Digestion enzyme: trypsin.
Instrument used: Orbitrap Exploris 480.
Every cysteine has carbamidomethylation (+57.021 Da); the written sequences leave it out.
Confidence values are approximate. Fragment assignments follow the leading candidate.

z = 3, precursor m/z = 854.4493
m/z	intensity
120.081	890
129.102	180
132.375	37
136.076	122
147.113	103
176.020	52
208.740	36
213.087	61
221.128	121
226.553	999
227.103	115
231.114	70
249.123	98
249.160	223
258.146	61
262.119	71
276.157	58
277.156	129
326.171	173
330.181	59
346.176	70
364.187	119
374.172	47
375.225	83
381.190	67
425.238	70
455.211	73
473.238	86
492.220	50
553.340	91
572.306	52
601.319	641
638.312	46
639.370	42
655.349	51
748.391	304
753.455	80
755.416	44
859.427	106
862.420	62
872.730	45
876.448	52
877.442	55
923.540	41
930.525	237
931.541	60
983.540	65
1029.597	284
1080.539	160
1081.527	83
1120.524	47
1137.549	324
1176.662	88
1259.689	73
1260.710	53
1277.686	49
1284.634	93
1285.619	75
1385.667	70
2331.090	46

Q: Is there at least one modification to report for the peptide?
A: No reportable modification.

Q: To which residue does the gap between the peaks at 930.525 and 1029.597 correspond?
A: gap=99.072; residue=valine (V); residue mass=99.068

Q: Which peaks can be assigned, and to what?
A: imm F = 120.081 | y1-H2O = 129.102 | imm Y = 136.076 | y1 = 147.113 | int PD = 213.087 | int FT-CO = 221.128 | int PE = 227.103 | int FT-H2O = 231.114 | int FT = 249.123 | a2 = 249.160 | y2-H2O = 258.146 | int FGG = 262.119 | y2 = 276.157 | b2 = 277.156 | int PDI = 326.171 | b3-H2O = 346.176 | b3 = 364.187 | int FPE = 374.172 | y3 = 375.225 | int PDIV = 425.238 | int FPEV = 473.238 | int PDIVF = 572.306 | y5 = 601.319 | b11++ = 639.370 | y6 = 748.391 | y7-NH3 = 859.427 | y7 = 876.448 | b8 = 930.525 | b9 = 1029.597 | y9 = 1080.539 | y10-NH3 = 1120.524 | y10 = 1137.549 | b10 = 1176.662 | b11-H2O = 1259.689 | b11-NH3 = 1260.710 | y11 = 1284.634 | y12 = 1385.667

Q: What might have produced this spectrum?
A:
* IYSLKPDIVFTFGGFQFPEVEK, 99%